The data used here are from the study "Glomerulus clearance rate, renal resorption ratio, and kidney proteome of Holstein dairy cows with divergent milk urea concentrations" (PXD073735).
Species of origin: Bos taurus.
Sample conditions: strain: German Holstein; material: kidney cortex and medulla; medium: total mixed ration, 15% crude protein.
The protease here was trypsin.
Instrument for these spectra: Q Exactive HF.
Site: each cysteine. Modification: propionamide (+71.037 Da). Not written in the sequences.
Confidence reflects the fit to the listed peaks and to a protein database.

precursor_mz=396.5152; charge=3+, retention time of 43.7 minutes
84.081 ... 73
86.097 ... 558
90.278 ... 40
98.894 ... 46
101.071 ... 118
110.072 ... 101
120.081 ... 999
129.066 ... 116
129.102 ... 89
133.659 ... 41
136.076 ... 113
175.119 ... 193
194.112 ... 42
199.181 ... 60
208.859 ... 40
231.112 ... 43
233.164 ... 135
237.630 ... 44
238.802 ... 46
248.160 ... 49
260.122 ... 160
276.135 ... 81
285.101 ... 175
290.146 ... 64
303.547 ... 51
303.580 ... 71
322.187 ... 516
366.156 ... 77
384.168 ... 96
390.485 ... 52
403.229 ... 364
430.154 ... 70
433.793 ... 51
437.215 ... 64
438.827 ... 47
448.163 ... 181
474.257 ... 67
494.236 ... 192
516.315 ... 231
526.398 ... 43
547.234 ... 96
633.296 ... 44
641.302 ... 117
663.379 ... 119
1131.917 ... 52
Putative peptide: HM[+15.9949]YVFGDFR (99%)
Modifications: oxidation on M2
Formula: C55H74N14O14S
Monoisotopic mass: 1186.5230 Da
Mass error: +0.7 ppm
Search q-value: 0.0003
Protein match: Endoplasmic reticulum resident protein 44 (ERP44, Q3T0L2)
Residues: 328-336
Order not shown by the fragments: H1-M2
Labelled peaks: 120.081 [imm. F]; 322.187 [y2]; 175.119 [y1]; 494.236 [y4]; 448.163 [b3]; 285.101 [b2]; 641.302 [y5]; 136.076 [imm. Y]; 110.072 [imm. H]; 384.168 [b3-CH4SO]; 547.234 [b4]; 430.154 [b3-H2O]; 437.215 [y3]